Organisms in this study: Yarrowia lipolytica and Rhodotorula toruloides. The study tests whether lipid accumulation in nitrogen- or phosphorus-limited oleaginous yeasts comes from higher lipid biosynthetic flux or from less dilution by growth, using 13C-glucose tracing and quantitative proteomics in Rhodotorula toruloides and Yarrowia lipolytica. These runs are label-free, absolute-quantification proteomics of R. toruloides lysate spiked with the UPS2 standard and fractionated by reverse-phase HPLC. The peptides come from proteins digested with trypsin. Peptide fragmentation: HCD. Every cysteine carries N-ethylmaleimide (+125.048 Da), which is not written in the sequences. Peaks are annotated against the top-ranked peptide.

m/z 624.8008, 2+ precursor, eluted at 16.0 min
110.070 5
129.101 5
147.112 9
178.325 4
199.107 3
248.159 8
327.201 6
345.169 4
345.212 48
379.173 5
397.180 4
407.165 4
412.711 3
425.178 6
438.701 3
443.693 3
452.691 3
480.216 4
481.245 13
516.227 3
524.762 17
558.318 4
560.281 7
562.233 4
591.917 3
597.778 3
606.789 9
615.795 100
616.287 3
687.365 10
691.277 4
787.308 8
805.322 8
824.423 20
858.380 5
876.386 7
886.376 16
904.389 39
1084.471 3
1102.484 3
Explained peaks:
147.112,y1
248.159,y2
345.212,y3
558.318,y5
687.365,y6
824.423,y7
412.711,y7^2
481.245,y8^2
524.762,y9^2
560.281,y10^2
425.178,b4
562.233,b5
691.277,b6
805.322,b7
904.389,b8
452.691,b8^2
1102.484,b10
129.101,y1-18
327.201,y3-18
407.165,b4-18
787.308,b7-18
886.376,b8-18
443.693,b8-18^2
1084.471,b10-18
397.180,a4
615.795,p-18^2
616.287,p-17^2
199.107,int PT
480.216,int HENV
110.070,imm. H
Top candidate: EASHHENVPTK
Estimated probability: 0.99
Other possibilities: none close
Molecular formula: C52H81N17O19 | Calculated monoisotopic mass: 1247.5895 Da | Bond coverage: 10 of 10 | Precursor neutral mass: 1247.587 Da | Specificity: one end was not made by the enzyme | Order not fixed by the main ion series: none